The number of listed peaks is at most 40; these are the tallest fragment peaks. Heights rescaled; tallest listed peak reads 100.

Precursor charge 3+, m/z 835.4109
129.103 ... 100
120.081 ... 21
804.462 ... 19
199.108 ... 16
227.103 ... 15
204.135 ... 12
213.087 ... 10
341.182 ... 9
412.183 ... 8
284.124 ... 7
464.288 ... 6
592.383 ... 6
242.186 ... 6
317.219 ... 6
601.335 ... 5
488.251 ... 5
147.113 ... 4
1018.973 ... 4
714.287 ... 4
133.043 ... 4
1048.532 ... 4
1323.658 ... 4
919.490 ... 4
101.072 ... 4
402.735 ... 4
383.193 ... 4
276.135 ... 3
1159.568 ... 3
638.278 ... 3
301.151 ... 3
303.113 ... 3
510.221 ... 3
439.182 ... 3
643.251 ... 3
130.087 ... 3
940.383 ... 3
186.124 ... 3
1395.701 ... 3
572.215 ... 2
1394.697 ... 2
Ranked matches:
1. LKPEPDAQC(cam)AAFQEDPDKFLGK, 0.99
Molecular formula: C111H170N28O36S
Theoretical neutral mass: 2503.2053 Da
Error: +2.2 ppm
Bonds covered: 12 of 21
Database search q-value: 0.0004
Order not fixed by the main ion series: L1-K2, P3-E4, P5-A10, F12-Q13, P16-D17
Peak assignments:
129.103: y1-H2O+
120.081: F immonium
804.462: y7+
204.135: y2+
341.182: int. PDK
412.183: int. PDAQ
284.124: int. PDA
464.288: y4+
592.383: y5+
242.186: b2+
317.219: y3+
601.335: int. PDKFL
488.251: int. PDKF
147.113: y1+
1018.973: y18++
133.043: C(cam) immonium
1048.532: y9+
1323.658: y11+
919.490: y8+
101.072: Q immonium
402.735: y7++
1159.568: y10-NH3+
638.278: int. PEPDAQ
303.113: int. C(cam)AA
510.221: int. PEPDA
439.182: int. PEPD
643.251: int. PDAQC(cam)A
130.087: y1-NH3+
186.124: y2-H2O+
1395.701: y12+ isotope
572.215: int. PDAQC(cam)
1394.697: y12+

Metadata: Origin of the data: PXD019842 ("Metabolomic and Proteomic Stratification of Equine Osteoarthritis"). In terms of species, the sample is from Equus caballus. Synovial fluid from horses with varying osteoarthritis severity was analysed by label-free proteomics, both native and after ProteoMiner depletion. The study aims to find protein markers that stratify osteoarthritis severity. Synovial fluid treated with hyaluronidase and filtered; native or ProteoMiner-depleted; trypsin (plus Lys-C for depleted) digestion; nanoLC Q Exactive, 60, 90 or 120 min gradients. Recorded for this sample: material: synovial fluid; extract: native (no depletion). Protease: trypsin. The instrument used was Q Exactive.